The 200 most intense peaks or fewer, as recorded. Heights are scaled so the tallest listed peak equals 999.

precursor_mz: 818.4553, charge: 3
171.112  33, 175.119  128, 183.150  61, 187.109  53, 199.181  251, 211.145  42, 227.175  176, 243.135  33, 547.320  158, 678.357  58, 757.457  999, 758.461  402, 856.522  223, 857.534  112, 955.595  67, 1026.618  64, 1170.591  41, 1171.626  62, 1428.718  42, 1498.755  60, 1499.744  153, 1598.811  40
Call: LLEVDSLREDWAAVVPLSALTR, probable, 90%
PTMs: none
Molecular formula: C110H181N29O34
Calculated mass: 2452.3326 Da
Precursor mass error: +4.7 ppm
Cleavages seen: 7 of 21
Stretches of unproven order: E3-D10, W11-A13, P16-L17, S18-T21
Fragment ions: 175.119 -> y1 +R, 547.320 -> y5, 757.457 -> y7 +PL, 856.522 -> y8 +V, 955.595 -> y9 +V, 227.175 -> b2 +LL, 1170.591 -> b10, 1498.755 -> b13 +WAA, 199.181 -> a2, 171.112 -> AV internal, 183.150 -> PL-CO internal, 211.145 -> PL internal, 243.135 -> LE internal, 758.461 -> y7 isotope

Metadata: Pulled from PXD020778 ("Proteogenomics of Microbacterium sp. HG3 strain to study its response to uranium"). Biological source: Microbacterium sp. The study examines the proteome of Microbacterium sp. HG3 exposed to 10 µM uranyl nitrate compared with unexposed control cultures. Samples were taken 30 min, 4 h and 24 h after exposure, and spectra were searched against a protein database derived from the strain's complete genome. Experimental condition: strain: HG3. Proteins were subjected to digestion with trypsin. Analysis was carried out on Q Exactive HF.